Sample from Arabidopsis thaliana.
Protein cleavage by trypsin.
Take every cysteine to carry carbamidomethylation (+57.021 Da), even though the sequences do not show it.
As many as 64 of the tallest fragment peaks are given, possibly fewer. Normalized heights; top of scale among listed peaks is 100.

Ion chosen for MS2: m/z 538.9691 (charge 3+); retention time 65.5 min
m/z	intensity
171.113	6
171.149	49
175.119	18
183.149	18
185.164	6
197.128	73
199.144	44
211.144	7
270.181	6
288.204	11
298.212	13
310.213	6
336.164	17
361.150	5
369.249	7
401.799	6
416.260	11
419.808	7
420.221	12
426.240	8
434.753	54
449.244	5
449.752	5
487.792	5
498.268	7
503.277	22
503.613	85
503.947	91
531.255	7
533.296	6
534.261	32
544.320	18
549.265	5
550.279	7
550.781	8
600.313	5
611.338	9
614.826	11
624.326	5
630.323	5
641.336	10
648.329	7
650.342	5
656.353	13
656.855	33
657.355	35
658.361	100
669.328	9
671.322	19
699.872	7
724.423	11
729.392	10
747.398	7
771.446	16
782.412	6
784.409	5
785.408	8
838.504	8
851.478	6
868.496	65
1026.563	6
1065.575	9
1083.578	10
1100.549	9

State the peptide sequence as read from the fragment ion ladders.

Taking the precursor at m/z 538.9691 with its charge of 3+, we get a neutral mass of 1613.885 Da.

y series from the C-terminal end, starting value H2O + H+ (19.018):
y1 175.119: +156.101 = R
y2 288.204: +113.085 = L/I
y3 416.260: +128.056 = Q
y4 544.320: +128.060 = Q
y5 658.361: +114.041 = N
y6 771.446: +113.085 = L/I
y7 868.496: +97.050 = P
y9 1026.563: +158.067 = a gap consistent with A + S, or G + T
y10 1083.578: +57.015 = G
Last y -> MH+ (whole peptide): 531.31 = an open gap

b series from the N-terminal end, starting value H+ (1.007):
b2 199.144: +198.137 = maybe V + V
b3 298.212: +99.068 = V
b4 369.249: +71.037 = A
b 747.398: +378.149 = an open gap

b 369.249 plus y 1083.578 differs from the neutral mass plus two protons by 163.07 = Y

From these steps alone: {198.137}VAYG{158.067}PLNQQLR. L is written for L/I.

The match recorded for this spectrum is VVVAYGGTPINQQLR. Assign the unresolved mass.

Gap 198.137 -> VV (198.137)
Gap 158.067 -> GT (158.069)
The whole peptide comes to 1613.889 Da, against 1613.885 measured.

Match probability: 99%
Annotation:
ion	m/z
y1 +R	175.119
y2 +L	288.204
y3 +Q	416.260
y4 +Q	544.320
y5 +N	658.361
y6 +I	771.446
y7 +P	868.496
y7^2+	434.753
y9 +GT	1026.563
y10 +G	1083.578
b2 +VV	199.144
b3 +V	298.212
b4 +A	369.249
b8	747.398
y5-NH3	641.336
y7-NH3	851.478
y7-NH3^2+	426.240
y10-H2O	1065.575
y11-H2O^2+	614.826
y12-H2O^2+	650.342
y13-H2O^2+	699.872
b8-H2O	729.392
a2	171.149
precursor-NH3^3+	533.296
int. VA	171.113
int. PI-CO	183.149
int. PI	211.144
int. VVA	270.181